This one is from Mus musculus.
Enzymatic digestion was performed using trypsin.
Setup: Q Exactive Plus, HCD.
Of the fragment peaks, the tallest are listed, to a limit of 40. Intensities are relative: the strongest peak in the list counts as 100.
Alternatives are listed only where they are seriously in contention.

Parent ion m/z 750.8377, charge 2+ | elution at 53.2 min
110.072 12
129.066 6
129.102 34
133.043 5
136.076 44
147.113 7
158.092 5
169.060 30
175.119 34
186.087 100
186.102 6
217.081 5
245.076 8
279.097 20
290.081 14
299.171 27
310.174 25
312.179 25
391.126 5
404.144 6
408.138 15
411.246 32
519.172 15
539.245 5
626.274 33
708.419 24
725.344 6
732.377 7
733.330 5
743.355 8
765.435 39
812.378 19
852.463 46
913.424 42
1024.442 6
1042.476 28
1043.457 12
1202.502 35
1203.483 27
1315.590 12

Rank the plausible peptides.
GQLC(+57.02)ETSVSNDYK [confident, 99%]

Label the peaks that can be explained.
b2 (186.087) | immonium Y (136.076) | y8 (913.424) | y10 (1202.502) | y1-H2O (129.102) | y5 (626.274) | b2-NH3 (169.060) | y9 (1042.476) | b3 (299.171) | y2 (310.174) | internal-DY (279.097) | y7 (812.378) | internal-C(+57.02)E (290.081) | y11 (1315.590) | y1 (147.113) | y6 (725.344) | y4 (539.245) | internal-C(+57.02)ET (391.126) | immonium C(cam) (133.043) | a2 (158.092)

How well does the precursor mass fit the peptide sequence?
Theoretical m/z 750.8354; mass error +3.1 ppm.

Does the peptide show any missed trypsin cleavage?
The peptide contains none.

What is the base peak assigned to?
m/z 186.087 is due to b2, that is, the first 2 residues (GQ), charge 1+.

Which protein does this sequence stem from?
Protein arginine N-methyltransferase 8 (Prmt8, Q6PAK3), residues 380 to 392.